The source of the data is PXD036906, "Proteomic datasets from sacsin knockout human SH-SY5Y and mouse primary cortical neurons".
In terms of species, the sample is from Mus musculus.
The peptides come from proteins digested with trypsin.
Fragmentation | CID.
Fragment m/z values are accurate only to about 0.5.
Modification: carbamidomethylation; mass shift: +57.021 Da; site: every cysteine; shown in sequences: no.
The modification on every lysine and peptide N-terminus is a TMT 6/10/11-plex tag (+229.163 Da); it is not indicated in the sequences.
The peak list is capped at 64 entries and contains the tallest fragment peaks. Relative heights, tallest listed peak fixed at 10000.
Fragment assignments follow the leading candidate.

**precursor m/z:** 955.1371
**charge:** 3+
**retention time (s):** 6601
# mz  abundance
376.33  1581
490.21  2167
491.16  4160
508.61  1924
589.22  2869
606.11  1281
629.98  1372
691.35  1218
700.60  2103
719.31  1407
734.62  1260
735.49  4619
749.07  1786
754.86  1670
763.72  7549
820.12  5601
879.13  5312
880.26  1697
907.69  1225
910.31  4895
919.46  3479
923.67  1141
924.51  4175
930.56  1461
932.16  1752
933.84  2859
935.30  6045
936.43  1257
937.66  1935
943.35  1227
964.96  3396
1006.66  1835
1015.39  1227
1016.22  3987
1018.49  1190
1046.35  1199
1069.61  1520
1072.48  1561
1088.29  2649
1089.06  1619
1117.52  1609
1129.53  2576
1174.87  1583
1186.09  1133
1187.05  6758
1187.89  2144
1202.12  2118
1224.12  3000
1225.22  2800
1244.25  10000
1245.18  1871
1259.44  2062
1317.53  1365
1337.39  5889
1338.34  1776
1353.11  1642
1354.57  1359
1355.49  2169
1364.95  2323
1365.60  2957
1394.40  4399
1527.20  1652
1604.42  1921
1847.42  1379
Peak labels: 491.16 [y2 +DK], 606.11 [y3 +D], 719.31 [y4 +L], 879.13 [y5 +C], 1016.22 [y6 +H], 508.61 [y6²⁺], 1202.12 [y7 +W], 1259.44 [y8 +G], 629.98 [y8²⁺], 735.49 [y10²⁺ +PI], 763.72 [y11²⁺ +G], 964.96 [y14²⁺ +CEI], 490.21 [b2 +FL], 589.22 [b3 +V], 749.07 [b4 +C], 935.30 [b6 +AD], 1224.12 [b8 +CE], 1337.39 [b9 +I], 1394.40 [b10 +G], 1604.42 [b12 +PI], 924.51 [b14²⁺ +GW], 1129.53 [b17²⁺ +HCL], 1187.05 [b18²⁺ +D], 1355.49 [y9-NH3], 754.86 [y11-H2O²⁺], 820.12 [b5 or y12²⁺], 1244.25 [b19²⁺ or y19²⁺], 880.26 [y5 13C], 936.43 [b6 13C], 1225.22 [b8 13C], 1338.34 [b9 13C]
Proposed peptides:
* FLVCADCEIGPIGWHCLDDK (prob. 99%)
Error: -0.5 ppm | Intensity explained: 64% | Bonds covered: 14 of 19 | From protein: Guanine nucleotide exchange factor MSS4 (Rabif, Q91X96) | Position in protein: 91-110 | Organism: Mus musculus